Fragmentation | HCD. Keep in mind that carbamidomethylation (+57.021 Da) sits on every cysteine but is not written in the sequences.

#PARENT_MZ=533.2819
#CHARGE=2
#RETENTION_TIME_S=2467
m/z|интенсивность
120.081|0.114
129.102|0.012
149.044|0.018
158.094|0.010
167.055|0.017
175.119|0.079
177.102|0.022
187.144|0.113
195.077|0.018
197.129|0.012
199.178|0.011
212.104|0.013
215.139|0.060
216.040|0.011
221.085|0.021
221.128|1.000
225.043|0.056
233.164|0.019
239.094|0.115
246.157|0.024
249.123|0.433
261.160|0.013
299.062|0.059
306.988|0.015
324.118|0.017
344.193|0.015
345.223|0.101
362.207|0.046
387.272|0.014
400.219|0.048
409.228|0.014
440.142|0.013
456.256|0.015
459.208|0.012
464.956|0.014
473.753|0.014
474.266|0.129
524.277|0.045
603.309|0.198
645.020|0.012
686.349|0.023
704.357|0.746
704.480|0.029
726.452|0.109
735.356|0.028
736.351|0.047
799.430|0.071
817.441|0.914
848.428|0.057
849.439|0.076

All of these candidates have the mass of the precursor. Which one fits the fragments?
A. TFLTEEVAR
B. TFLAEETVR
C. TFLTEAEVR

Which one? A, TFLTEEVAR. b and y ions matched in the spectrum: 10 for A, 6 for B and 8 for C.

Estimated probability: 99%
Fragment assignments:
| m/z | ion |
|---|---|
| 175.119 | y1 |
| 246.157 | y2 |
| 345.223 | y3 |
| 474.266 | y4 |
| 603.309 | y5 |
| 704.357 | y6 |
| 817.441 | y7 |
| 409.228 | y7++ |
| 249.123 | b2 |
| 362.207 | b3 |
| 158.094 | y1-NH3 |
| 456.256 | y4-H2O |
| 686.349 | y6-H2O |
| 799.430 | y7-H2O |
| 400.219 | y7-H2O++ |
| 473.753 | y8-H2O++ |
| 344.193 | b3-H2O |
| 221.128 | a2 |
| 524.277 | p-H2O++ |
| 187.144 | int(LT-CO) |
| 197.129 | int(LT-H2O) |
| 215.139 | int(LT) |
| 233.164 | int(FL-CO) |
| 261.160 | int(FL) |
| 459.208 | int(TEEV) |
| 120.081 | immonium F |